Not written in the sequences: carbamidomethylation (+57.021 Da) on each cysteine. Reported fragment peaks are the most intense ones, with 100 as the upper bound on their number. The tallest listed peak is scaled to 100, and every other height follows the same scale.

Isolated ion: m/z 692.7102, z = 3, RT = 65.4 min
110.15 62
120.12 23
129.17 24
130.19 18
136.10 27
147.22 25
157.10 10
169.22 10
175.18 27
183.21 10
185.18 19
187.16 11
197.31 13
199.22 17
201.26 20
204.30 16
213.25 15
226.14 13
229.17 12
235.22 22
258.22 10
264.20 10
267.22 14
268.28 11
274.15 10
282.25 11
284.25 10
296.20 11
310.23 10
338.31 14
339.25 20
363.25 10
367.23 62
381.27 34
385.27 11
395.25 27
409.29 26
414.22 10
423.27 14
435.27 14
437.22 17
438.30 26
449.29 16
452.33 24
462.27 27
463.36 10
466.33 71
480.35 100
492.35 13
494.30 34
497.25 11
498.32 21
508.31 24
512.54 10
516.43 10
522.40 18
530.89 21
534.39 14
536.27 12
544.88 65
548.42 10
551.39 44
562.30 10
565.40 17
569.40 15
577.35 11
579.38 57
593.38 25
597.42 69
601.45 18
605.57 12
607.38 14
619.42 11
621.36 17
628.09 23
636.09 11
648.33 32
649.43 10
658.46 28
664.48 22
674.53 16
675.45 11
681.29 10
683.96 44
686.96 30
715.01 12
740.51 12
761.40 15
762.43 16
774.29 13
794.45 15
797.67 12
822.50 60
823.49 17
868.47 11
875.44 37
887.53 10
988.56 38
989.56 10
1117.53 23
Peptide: RVELVPQHELNIADSSLR - 0.99
Mods: none
Elemental formula: C89H150N28O29
Mass error: -1.7 ppm
Explained intensity: 48%
Backbone bonds with an ion: 12 of 17
Marked peaks:
110.15  imm(H)
129.17  a1
157.10  y1-H2O
175.18  y1
367.23  b3-H2O
381.27  y7^2
385.27  b3
462.27  y4
463.36  y4 M+1
480.35  b8^2 or b4-H2O
494.30  y13^3 or y9^2
498.32  b4
544.88  b9^2
569.40  a5
577.35  y5
579.38  b5-H2O
597.42  b5
601.45  b10^2
628.09  y11^2
648.33  y6
649.43  y6 M+1
658.46  b11^2
686.96  p-H2O^3
715.01  b12^2
740.51  y13^2
761.40  y7
794.45  a7
822.50  b7
823.49  b7 M+1
875.44  y8
988.56  y9
989.56  y9 M+1
1117.53  y10

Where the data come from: The analysed material came from Salmonella phage SPN3US. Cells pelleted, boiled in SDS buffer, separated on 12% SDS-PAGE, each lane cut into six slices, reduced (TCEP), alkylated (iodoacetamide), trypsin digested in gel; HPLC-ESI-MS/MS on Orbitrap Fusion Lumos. The protein sample was treated with trypsin for digestion. Data acquired on Orbitrap Fusion Lumos. Fragments were measured at unit resolution, so match them within 0.5 m/z.